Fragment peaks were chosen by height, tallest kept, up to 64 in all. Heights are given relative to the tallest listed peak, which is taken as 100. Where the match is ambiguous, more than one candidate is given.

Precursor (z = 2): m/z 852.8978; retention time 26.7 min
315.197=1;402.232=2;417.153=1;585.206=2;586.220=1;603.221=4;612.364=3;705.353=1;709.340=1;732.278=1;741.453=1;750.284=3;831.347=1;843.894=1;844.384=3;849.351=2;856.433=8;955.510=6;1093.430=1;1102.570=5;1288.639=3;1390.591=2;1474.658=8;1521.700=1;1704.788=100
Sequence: TEGEGEFVDEPLSPAK (99%)
Modifications: none | Elemental formula: C74H113N17O29 | Theoretical neutral mass: 1703.7890 Da | Precursor error: -4.7 ppm | Matched intensity: 92% | Bonds covered: 8 of 15 | Protein: Extragenic suppressor of kinetochore protein 1 (PDIGIT_LOCUS3482, A0A9W4XJ64) | Protein's organism: Periconia digitata | Precursor neutral mass: 1703.781 Da | Residues whose order the peaks leave open: T1-G3, G5-E6, D9-E10, P11-L12, P14-K16
Fragment matches:
ion	m/z
y3	315.197
y4	402.232
y6	612.364
y8	856.433
y9	955.510
y10	1102.570
y12	1288.639
y13++	709.340
b4	417.153
b6	603.221
b7	750.284
b8	849.351
b10	1093.430
b13	1390.591
b6-H2O	585.206
b7-H2O	732.278
b8-H2O	831.347
parent-H2O++	843.894
parent-NH3++	844.384
parent	1704.788

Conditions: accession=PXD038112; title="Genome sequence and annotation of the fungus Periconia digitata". Sample: Periconia digitata. Mycelium ground in liquid nitrogen, sequential Tris/NaCl/urea/guanidine extraction, reduction, alkylation, trypsin digestion, C18 cleanup; nanoUHPLC timsTOF Pro PASEF DDA, Aurora C18 column, 57 min gradient. Sample conditions: strain: Y3 (CNCM I-4278); material: mycelium. Protein digestion was performed with trypsin. Run on timsTOF Pro.